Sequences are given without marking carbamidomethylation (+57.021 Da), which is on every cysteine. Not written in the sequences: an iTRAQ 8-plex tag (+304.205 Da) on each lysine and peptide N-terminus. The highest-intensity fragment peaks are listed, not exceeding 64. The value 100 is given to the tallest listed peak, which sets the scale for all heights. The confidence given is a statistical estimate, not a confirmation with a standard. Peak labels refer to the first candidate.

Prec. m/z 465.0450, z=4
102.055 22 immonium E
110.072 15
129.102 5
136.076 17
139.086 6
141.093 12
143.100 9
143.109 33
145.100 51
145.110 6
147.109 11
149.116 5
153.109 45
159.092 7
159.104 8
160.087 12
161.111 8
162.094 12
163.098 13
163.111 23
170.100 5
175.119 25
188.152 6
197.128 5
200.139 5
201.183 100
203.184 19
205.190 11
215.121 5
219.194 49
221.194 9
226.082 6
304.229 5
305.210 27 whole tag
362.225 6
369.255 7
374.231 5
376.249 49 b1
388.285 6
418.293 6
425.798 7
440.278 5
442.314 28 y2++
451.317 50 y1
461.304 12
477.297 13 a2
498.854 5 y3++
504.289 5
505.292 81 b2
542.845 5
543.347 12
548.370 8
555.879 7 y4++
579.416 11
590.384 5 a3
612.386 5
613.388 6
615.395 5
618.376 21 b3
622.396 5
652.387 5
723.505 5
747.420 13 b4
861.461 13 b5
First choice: AEIENIKK 99%
Formula: C62[13C]21H145N20[15N]3O23 | Monoisotopic mass: 1856.1499 Da | Mass error: +0.5 ppm | Bonds covered: 7 of 7 | Organism: Homo sapiens | Order not fixed by the main ion series: none

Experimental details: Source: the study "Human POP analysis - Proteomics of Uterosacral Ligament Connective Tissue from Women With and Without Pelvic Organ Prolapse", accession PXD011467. Derived from Homo sapiens. Proteins were digested with trypsin. Instrument: Q Exactive.